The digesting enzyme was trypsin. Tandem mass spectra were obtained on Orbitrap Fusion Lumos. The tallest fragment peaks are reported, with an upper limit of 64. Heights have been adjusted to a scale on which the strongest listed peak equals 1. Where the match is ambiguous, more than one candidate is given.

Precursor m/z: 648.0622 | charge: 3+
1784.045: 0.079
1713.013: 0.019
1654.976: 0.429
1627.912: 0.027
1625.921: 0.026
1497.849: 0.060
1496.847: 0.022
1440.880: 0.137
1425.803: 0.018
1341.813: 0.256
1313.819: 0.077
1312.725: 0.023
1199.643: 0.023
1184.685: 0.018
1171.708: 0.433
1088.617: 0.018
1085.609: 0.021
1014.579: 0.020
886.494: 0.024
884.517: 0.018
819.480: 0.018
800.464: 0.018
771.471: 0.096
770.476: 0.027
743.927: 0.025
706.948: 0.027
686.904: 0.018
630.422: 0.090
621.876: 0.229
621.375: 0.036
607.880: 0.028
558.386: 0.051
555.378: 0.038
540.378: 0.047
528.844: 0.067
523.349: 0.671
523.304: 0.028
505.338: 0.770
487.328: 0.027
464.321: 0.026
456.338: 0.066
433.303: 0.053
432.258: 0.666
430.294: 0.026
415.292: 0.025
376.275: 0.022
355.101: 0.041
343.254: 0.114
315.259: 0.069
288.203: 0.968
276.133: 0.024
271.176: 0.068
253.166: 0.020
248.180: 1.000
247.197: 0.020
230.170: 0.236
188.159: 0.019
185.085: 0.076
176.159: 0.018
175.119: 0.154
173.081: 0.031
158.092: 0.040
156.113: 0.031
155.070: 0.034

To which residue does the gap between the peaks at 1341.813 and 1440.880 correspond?
Measured gap 99.067 versus residue mass 99.068: a match to valine (V).

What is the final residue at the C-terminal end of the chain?
Arginine [R].

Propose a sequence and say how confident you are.
[+229.1629]-LINK[+229.1629]EDAVVVDLR (0.99)

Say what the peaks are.
158.092 y1-NH3, 175.119 y1, 230.170 tag ion, 271.176 y2-NH3, 288.203 y2, 315.259 a1, 343.254 b1, 456.338 b2, 464.321 b4++, 528.844 b5++, 621.876 b7++, 686.904 y10++, 743.927 y11++, 770.476 b10++, 771.471 y7, 800.464 y12++, 819.480 b11-NH3++, 886.494 y8, 1171.708 b6, 1313.819 a8, 1341.813 b8, 1440.880 b9, 1654.976 b11